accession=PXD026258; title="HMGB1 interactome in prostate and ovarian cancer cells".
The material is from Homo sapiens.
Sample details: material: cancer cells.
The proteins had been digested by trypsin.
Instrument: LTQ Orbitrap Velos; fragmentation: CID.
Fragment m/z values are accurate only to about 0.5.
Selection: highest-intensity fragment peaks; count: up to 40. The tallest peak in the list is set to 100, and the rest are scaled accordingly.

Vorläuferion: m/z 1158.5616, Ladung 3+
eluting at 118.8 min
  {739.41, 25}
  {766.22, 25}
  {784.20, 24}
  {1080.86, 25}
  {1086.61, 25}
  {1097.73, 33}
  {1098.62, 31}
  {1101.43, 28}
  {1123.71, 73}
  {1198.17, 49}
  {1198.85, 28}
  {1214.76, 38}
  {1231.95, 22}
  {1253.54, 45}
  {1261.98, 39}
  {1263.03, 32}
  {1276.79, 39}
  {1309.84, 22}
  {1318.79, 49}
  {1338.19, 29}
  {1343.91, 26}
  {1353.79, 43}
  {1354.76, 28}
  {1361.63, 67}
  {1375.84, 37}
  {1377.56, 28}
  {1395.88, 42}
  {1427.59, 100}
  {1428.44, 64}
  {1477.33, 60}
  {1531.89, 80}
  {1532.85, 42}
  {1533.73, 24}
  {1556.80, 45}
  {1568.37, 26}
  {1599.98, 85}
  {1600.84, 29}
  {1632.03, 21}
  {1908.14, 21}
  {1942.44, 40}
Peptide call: FQSSAVM[+15.9949]ALQ[+0.9840]EASEAYLVGLFEDTNLCAIHAK 0.40 / FQSSAVM[+15.9949]ALQEASEAYLVGLFEDTN[+0.9840]LCAIHAK 0.20
Precursor neutral mass: 3472.663 Da
What each peak is, taking the likeliest candidate:
y11	1214.76
y12	1361.63
y14	1531.89
y20++	1097.73
y23++	1261.98
y24++	1318.79
y26++	1427.59
y27++	1477.33
y30++	1599.98
y24-H2O++	1309.84
a7	739.41
y14 M+1	1532.85